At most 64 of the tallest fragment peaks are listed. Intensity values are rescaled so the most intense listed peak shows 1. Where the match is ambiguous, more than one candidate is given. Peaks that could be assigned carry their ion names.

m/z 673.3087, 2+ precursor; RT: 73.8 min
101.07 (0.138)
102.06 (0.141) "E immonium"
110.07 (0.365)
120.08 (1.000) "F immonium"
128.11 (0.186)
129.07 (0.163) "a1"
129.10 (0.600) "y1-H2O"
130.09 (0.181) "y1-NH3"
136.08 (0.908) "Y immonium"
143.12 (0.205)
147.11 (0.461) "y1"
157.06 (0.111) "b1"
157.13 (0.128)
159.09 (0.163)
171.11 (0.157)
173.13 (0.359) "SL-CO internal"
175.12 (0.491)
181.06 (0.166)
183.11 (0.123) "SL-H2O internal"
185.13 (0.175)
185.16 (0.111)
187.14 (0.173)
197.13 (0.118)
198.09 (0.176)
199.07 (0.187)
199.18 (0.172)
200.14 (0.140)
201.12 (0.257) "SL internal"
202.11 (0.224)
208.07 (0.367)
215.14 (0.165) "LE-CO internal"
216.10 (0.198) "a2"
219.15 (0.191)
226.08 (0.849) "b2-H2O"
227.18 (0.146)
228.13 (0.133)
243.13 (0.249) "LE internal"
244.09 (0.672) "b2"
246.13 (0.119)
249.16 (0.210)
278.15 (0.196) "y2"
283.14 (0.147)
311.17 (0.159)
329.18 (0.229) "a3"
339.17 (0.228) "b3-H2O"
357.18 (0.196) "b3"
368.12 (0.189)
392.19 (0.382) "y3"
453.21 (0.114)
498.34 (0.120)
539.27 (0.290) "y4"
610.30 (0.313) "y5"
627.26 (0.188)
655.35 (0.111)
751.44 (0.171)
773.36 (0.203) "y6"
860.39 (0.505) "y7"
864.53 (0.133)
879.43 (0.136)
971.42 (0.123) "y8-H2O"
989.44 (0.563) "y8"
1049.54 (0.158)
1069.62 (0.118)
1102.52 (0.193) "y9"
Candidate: [+42.0106]-NSLESYAFNMK
Posterior probability: 90%
Modified residues: acetylation on the N-terminus
Formula: C59H88N14O20S
Monoisotopic mass: 1344.6020 Da
Precursor error: +0.6 ppm
Explained intensity: 61%
Bond coverage: 10 of 10
Precursor neutral mass: 1344.603 Da

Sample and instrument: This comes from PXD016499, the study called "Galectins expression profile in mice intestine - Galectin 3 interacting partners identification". The origin of the sample is Mus musculus. Recorded for this sample: strain: C57BL/6; material: jejunum enterocytes. Enzymatic digestion was performed using trypsin. Peptide fragmentation: HCD.